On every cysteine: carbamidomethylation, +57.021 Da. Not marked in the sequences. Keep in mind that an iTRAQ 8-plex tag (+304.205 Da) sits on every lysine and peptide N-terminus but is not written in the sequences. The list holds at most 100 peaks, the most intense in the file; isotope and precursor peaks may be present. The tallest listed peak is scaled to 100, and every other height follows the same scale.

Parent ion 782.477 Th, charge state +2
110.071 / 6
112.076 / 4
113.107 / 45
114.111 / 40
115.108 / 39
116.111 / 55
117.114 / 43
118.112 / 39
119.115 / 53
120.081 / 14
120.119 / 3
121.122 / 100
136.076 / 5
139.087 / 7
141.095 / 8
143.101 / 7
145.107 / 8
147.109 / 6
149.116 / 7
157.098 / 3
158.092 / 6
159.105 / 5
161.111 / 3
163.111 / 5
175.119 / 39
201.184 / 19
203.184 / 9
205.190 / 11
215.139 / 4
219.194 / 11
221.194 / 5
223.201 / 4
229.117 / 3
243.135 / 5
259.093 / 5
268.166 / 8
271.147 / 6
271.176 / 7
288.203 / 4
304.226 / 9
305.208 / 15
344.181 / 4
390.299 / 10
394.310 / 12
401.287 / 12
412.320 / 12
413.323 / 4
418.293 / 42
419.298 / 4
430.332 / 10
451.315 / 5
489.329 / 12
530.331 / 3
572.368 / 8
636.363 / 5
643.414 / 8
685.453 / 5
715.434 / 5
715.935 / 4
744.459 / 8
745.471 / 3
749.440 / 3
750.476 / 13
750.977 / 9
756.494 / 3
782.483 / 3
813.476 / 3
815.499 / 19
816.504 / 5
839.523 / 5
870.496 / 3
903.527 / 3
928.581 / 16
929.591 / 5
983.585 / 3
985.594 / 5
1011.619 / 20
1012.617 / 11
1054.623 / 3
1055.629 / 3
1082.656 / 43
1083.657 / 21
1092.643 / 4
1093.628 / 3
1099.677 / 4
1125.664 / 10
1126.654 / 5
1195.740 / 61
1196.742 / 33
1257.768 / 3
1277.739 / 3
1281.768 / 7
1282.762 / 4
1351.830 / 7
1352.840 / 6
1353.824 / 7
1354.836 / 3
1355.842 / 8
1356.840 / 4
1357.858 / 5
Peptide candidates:
#1 LAM[+15.9949]LATLELLR - 99%
Formula: C63[13C]7H126N17[15N]O19S
Bond coverage: 10 of 10
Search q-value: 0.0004
Precursor neutral mass: 1562.939 Da
Order not shown by the fragments: none
Peak annotations:
  175.119 y1
  288.203 y2
  401.287 y3
  530.331 y4
  643.414 y5
  744.459 y6
  815.499 y7
  928.581 y8
  418.293 b1
  489.329 b2
  636.363 b3
  158.092 y1-NH3
  271.176 y2-NH3
  1011.619 y9-CH4SO
  1082.656 y10-CH4SO
  572.368 b3-CH4SO
  685.453 b4-CH4SO
  756.494 b5-CH4SO
  903.527 b6-H2O
  390.299 a1
  750.476 parent-CH4SO(2+)
  344.181 TLE internal
  113.107 tag reporter
  114.111 tag reporter
  115.108 tag reporter
  116.111 tag reporter
  117.114 tag reporter
  118.112 tag reporter
  119.115 tag reporter
  120.119 tag reporter
  121.122 tag reporter
  419.298 b1 13C
  750.977 parent-CH4SO(2+) 13C
  816.504 y7 13C
  929.591 y8 13C
  1012.617 y9-CH4SO 13C
  1083.657 y10-CH4SO 13C

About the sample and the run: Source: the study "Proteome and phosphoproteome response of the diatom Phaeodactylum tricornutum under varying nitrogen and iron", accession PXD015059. Species sampled: Phaeodactylum tricornutum. The protease used was trypsin. Data acquired on LTQ Orbitrap Velos.